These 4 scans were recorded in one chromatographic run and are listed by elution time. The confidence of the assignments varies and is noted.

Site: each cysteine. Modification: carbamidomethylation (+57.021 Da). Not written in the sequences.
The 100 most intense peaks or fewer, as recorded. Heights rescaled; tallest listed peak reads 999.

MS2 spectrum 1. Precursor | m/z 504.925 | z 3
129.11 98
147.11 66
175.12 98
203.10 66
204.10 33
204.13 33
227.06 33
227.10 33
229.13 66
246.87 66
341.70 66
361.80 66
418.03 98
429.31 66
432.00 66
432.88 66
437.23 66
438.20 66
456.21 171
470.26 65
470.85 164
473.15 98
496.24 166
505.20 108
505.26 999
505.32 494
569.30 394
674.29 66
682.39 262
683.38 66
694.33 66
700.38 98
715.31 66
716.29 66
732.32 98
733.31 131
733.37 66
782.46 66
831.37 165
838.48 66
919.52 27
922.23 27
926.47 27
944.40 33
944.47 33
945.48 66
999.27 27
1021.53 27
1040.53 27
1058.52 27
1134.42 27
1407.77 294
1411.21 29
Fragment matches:
147.11: y1
227.10: b2-NH3
341.70: y6^2
438.20: y4-H2O
456.21: y4
569.30: y5
682.39: y6
732.32: b7
831.37: b8
838.48: y8
926.47: b9-H2O
944.47: b9
1021.53: y10-H2O
1040.53: b10-NH3
Peptide call: DKTENSGVLIDGHK
Reliability: good

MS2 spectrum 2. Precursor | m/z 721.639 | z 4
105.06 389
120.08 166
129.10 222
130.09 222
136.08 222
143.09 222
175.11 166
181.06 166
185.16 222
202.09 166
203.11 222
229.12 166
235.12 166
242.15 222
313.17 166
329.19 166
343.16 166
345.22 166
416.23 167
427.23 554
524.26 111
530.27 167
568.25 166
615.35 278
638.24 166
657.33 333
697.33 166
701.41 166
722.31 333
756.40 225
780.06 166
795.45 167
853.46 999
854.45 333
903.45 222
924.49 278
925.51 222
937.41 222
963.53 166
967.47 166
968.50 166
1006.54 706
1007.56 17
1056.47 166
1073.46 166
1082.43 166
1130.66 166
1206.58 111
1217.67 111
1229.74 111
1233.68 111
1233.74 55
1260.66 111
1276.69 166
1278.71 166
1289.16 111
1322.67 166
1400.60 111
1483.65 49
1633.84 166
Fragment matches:
242.15: b3
427.23: y8^2
524.26: b10-NH3^2
756.40: y7
853.46: y8
924.49: y9
1006.54: y10-NH3
1233.68: y12-NH3
1276.69: b12
1633.84: b15
Peptide call: AAVAWEPNKPLVIEDVQVAPPQAGEVR
Reliability: tentative

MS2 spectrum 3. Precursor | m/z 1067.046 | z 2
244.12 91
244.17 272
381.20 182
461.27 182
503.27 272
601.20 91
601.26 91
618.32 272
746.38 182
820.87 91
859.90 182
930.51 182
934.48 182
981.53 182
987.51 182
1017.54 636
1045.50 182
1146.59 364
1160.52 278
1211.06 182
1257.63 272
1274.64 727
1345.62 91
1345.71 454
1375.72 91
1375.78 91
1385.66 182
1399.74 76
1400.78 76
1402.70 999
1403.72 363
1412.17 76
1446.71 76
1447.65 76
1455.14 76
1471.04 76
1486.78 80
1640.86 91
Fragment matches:
244.17: y2
503.27: y4
618.32: b5
930.51: y8
987.51: b9
1017.54: y9
1146.59: y10
1257.63: y11-NH3
1274.64: y11
1345.71: y12
1385.66: y13-NH3
1402.70: y13
Peptide call: IFVEELGAQESSLLNCVPK
Reliability: good

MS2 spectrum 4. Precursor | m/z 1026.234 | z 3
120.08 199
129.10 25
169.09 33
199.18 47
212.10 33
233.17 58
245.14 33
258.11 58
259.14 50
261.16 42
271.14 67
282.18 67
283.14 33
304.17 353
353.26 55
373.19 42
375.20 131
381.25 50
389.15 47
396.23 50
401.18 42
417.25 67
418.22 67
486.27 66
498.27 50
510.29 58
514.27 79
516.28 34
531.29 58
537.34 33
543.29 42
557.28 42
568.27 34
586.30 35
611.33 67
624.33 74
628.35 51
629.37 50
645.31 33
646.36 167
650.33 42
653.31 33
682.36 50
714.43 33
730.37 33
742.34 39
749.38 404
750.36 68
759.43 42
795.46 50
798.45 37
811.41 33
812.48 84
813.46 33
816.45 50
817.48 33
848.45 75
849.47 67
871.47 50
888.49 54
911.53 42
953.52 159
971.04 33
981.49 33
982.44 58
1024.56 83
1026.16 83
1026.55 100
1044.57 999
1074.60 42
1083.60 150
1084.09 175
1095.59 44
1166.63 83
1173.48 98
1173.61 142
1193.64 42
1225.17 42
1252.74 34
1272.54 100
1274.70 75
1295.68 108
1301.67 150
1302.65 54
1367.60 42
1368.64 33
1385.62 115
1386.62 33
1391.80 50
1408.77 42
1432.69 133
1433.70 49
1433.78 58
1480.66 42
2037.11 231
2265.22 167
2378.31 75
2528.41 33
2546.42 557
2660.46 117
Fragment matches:
120.08: imm F
282.18: int PAL
283.14: int NPA
304.17: b3
375.20: int FIN
417.25: b4
510.29: int PALVE
514.27: b5-NH3
516.28: int PFGLT
531.29: b5
611.33: b6-NH3
628.35: b6
629.37: int PFGLTL
646.36: y6
682.36: b7-NH3
759.43: y7
798.45: y8-H2O
816.45: y8
888.49: y18-NH3^2
911.53: b9
953.52: y9
1024.56: y10
1074.60: y21-H2O^2
1083.60: y21^2
1095.59: y11
1166.63: y12
1225.17: y24^2
1295.68: y13
1408.77: y14
2037.11: y20
2265.22: y22
2378.31: y23
2528.41: b25
2546.42: y25
2660.46: y26
Peptide call: GVFINPALVEPFGLTLIEAAAHGLPMVATK
Reliability: firm

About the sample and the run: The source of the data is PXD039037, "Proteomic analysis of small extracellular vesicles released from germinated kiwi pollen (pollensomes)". The sample material stems from Actinidia chinensis. Sample conditions: material: extracellular vesicles from pollen; treatment: germinated pollen; medium: germination medium (10% sucrose, boric acid, calcium nitrate). The proteins had been digested by trypsin. Instrument | TripleTOF 6600.